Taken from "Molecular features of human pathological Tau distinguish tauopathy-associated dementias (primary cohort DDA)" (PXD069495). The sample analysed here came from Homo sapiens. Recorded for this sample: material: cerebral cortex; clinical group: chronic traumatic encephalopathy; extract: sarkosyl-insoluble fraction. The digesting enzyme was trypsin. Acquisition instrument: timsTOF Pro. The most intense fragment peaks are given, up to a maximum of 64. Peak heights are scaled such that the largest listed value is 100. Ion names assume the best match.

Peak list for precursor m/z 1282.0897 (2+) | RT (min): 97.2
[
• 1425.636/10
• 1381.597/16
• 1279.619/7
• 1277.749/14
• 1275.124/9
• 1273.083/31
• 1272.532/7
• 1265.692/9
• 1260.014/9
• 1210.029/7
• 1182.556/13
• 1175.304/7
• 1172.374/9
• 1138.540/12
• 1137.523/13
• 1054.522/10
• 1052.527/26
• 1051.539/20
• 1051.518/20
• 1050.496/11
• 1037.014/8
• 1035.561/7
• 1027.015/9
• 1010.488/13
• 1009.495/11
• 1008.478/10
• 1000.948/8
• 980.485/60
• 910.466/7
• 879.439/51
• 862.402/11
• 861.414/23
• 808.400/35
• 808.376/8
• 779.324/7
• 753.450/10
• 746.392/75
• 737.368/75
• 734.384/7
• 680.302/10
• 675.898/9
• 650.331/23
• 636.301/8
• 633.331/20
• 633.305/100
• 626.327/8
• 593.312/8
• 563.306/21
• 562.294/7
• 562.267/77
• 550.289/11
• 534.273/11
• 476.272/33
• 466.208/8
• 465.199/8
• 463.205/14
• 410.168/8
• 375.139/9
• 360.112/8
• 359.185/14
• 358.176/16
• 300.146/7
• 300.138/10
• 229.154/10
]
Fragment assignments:
  476.272 y4
  563.306 y5
  650.331 y6
  737.368 y7
  808.400 y8
  879.439 y9
  980.485 y10
  1051.518 y11
  1138.540 y21^2+
  734.384 b6
  633.305 y6-17
  861.414 y9-18
  862.402 y9-17
  1273.083 precursor-18^2+
  1052.527 y11 isotope
Proposed sequence: LC[Propionamide]YVALDFEQ[Ammonia-loss]EM[Oxidation]ATAASSSSLEK 35%